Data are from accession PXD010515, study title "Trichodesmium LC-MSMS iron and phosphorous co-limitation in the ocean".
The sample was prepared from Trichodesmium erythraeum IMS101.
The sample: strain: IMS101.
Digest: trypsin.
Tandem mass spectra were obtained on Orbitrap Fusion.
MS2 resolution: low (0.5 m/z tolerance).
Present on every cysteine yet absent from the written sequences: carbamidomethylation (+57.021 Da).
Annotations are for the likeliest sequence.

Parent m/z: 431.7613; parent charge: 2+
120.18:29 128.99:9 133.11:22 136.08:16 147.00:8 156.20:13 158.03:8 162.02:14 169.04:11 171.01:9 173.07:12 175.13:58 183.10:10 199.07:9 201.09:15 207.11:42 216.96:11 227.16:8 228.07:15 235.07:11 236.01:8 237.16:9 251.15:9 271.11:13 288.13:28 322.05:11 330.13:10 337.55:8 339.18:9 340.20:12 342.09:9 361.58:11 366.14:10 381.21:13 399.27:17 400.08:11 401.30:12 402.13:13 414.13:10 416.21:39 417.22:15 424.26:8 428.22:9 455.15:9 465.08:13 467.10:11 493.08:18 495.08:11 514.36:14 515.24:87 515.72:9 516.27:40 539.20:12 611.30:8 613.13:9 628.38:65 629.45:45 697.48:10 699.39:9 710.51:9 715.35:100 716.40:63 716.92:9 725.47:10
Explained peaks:
158.03 → y1-NH3
175.13 → y1
207.11 → a2
216.96 → b2-H2O
235.07 → b2
271.11 → y2-NH3
288.13 → y2
330.13 → b3-H2O
416.21 → y3
417.22 → y3+i
515.24 → y4
611.30 → y5-NH3
628.38 → y5
715.35 → y6
Assignment: FSLVQLR 99%
Modifications: none | Molecular formula: C40H67N11O10 | Monoisotopic mass: 861.5072 Da | Precursor mass error: +0.9 ppm | Share of listed intensity explained: 42% | Cleavages seen: 6 of 6 | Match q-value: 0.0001 | Neutral mass: 861.508 Da | Order not fixed by the main ion series: none